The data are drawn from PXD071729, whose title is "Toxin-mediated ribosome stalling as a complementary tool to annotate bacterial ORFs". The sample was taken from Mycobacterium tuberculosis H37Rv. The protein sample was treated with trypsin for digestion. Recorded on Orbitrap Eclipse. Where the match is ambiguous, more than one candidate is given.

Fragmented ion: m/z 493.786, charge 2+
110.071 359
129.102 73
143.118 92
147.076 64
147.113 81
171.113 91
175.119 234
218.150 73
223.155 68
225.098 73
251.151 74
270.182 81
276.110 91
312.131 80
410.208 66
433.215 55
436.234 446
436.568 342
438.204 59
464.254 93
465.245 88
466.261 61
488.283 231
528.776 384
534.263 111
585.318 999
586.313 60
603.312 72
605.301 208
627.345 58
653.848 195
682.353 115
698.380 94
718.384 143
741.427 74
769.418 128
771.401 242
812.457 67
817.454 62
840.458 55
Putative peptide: RDEILAAAK (very likely, 90%)
Chemical formula: C42H75N13O14
Theoretical neutral mass: 985.5556 Da
Intensity explained: 12%
Bonds covered: 4 of 8
Precursor neutral mass: 985.557 Da
Order taken from the database: R1-L5
Peak labels:
147.113 y1
218.150 y2
627.345 b5
698.380 b6
769.418 b7
840.458 b8
129.102 y1-H2O
812.457 y8-H2O
741.427 a7
Probably mixed in: AVVIATGGSGR, 2+, precursor 494.28. Ions: b2 171.113, y1 175.119, b3 270.182, y5 433.215, y6 534.263, y7 605.301, y8 718.384, y9 817.454